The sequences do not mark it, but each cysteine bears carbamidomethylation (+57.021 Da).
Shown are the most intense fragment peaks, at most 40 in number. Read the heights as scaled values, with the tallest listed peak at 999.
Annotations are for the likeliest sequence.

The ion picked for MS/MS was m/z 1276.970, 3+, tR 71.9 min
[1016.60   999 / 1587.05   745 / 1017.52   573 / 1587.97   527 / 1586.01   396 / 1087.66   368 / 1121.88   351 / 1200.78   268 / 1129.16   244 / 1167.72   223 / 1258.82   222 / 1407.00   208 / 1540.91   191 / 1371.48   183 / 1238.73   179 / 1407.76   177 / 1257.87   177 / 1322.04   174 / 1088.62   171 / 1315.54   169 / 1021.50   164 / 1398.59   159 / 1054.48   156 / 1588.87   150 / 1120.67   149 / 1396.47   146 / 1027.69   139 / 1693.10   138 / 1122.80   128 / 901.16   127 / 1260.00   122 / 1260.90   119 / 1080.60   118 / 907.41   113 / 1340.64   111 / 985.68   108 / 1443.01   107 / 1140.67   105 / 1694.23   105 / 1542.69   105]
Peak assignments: 1016.60 y10 | 1087.66 y11 | 1200.78 y12 | 1443.01 y14 | 1054.48 b10 | 1167.72 b11 | 1238.73 b12 | 1258.82 b24++ | 1315.54 b25++ | 1540.91 b30++ | 1017.52 y10 13C | 1088.62 y11 13C
Candidate peptides:
1. NEGHGVEEAMIATGEFGKETTVVQ[+0.9840]LLAPLGEDSTIGK (confidence 0.25)
2. NEGHGVEEAMIATGEFGKETTVVQLLAPLGEDSTIGK with an M+1 precursor (confidence 0.25)
3. N[+0.9840]EGHGVEEAMIATGEFGKETTVVQLLAPLGEDSTIGK (confidence 0.20)
4. none of these (confidence 0.30)
Measured neutral mass: 3827.888 Da

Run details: Sample origin: Cutibacterium granulosum DSM 20700. Protease: trypsin. How were the spectra acquired? On Orbitrap Fusion Lumos, using CID. Fragment tolerance: 0.5 m/z.